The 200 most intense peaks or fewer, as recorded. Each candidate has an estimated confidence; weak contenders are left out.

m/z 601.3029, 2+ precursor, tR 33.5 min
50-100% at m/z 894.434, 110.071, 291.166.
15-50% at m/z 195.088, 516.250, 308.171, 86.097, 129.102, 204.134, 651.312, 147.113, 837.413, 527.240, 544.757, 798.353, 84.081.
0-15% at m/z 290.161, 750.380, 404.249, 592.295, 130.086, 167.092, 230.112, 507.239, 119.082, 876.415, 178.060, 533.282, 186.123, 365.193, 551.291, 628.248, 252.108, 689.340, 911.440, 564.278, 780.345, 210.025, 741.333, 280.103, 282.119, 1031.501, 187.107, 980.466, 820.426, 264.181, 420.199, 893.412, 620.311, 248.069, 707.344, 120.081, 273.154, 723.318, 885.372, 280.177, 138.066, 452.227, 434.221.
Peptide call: IGHGSVSC[Carbamidomethyl]ISGK (prob. 0.99)
Molecular formula: C49H84N16O17S
Error: -0.7 ppm
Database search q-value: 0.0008
Measured neutral mass: 1200.591 Da
Cleavage: one end was not made by the enzyme
Peak identities:
imm. K-NH3	84.081
imm. L/I	86.097
imm. H	110.071
y1-H2O+	129.102
y1-NH3+	130.086
y1+	147.113
int(GH-CO)	167.092
y2-H2O+	186.123
y2-NH3+	187.107
int(GH)	195.088
y2+	204.134
int(SC[Carbamidomethyl])	248.069
int(GHG)	252.108
y3-H2O+	273.154
a3+	280.177
int(HGS)	282.119
b3-H2O+	290.161
y3+	291.166
b3+	308.171
b4+	365.193
y4+	404.249
b5+	452.227
y10-H2O++	507.239
y10++	516.250
b6-H2O+	533.282
y11++	544.757
b6+	551.291
y5+	564.278
precursor-H2O++	592.295
b7-H2O+	620.311
y6+	651.312
y7+	750.380
b8-H2O+	780.345
b8+	798.353
y8+	837.413
y9-H2O+	876.415
y9+	894.434
b9+	911.440
b10-H2O+	980.466
y10+	1031.501

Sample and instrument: Digestion of the proteins employed trypsin. Which instrument? Q Exactive Plus.